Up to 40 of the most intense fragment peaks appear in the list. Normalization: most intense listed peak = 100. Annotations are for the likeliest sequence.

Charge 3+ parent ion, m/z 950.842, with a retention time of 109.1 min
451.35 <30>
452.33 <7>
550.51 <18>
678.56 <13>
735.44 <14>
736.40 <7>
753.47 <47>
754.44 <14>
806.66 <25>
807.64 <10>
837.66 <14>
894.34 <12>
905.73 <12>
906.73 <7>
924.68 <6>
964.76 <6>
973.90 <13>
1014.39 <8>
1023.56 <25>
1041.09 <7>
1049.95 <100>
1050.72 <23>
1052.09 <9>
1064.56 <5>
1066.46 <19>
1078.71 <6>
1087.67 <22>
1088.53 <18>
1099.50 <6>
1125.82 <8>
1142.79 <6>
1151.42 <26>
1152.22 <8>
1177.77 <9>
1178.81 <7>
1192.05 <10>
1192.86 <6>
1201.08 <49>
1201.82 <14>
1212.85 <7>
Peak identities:
m/z 451.35: y(1) or b(4)-NH3
m/z 550.51: y(2)
m/z 678.56: y(3)
m/z 735.44: b(7)-H2O
m/z 753.47: b(7)
m/z 754.44: b(7) 13C
m/z 806.66: y(4)
m/z 807.64: y(4) 13C
m/z 837.66: y(12)²⁺
m/z 894.34: y(13)²⁺
m/z 905.73: y(5)
m/z 906.73: y(5) 13C
m/z 964.76: b(18)-H2O²⁺
m/z 973.90: b(18)²⁺
m/z 1049.95: y(16)²⁺
m/z 1064.56: b(10)
m/z 1099.50: y(17)²⁺
m/z 1125.82: y(7)
m/z 1151.42: b(21)²⁺
m/z 1177.77: b(11)
m/z 1178.81: b(11) 13C
m/z 1201.08: b(22)²⁺
m/z 1212.85: y(8)
Call: THTQDAVPLTLGQEFSGYVQQVK(tmtpro) (very high)
Monoisotopic mass: 2849.4884 Da; Matched intensity: 69%; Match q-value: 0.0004; Residues whose order the peaks leave open: T1-A6, P8-T10, G12-F15, G17-Y18

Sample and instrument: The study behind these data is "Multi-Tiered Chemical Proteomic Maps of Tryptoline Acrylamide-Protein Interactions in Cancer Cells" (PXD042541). The sample is from Homo sapiens. The study maps protein targets of stereochemically defined, alkyne-tagged tryptoline acrylamide electrophiles (stereoprobes) in human cancer cells. It combines protein-directed and cysteine-directed activity-based protein profiling of compound-treated cells. Each run appears to combine several compound treatments in one multiplexed sample. The sample: strain: Ramos; material: cells. Digestion was done with trypsin. Dissociation method: CID. Expect fragment mass errors of up to 0.5 m/z.